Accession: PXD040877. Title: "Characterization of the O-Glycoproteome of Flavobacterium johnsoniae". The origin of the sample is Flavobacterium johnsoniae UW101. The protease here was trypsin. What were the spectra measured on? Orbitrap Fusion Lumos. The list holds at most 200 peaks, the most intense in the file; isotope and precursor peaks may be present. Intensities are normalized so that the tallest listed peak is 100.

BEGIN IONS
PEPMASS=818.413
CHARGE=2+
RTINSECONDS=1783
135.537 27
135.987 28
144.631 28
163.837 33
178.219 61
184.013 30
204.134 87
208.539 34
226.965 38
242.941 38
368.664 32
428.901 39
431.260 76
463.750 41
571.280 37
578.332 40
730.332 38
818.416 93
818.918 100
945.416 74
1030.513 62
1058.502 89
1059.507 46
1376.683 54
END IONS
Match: KMSGGGAGGGGQIFNIGK
Probability: 0.90
Modifications: none; Elemental formula: C69H114N22O22S; Bond coverage: 5 of 17; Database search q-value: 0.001; Protein: ATP-dependent zinc metalloprotease FtsH (ftsH, A5FGN4); Position in protein: 158-175; Neutral mass: 1634.811 Da; Order not shown by the fragments: K1-M2, S3-Q12, N15-I16, G17-K18
Peak assignments: 204.134 is y2, 431.260 is y4, 578.332 is y5, 818.416 is prec(2+), 818.918 is prec(2+) iso1, 945.416 is b12, 1030.513 is a13, 1058.502 is b13, 1059.507 is b13 iso1, 1376.683 is y16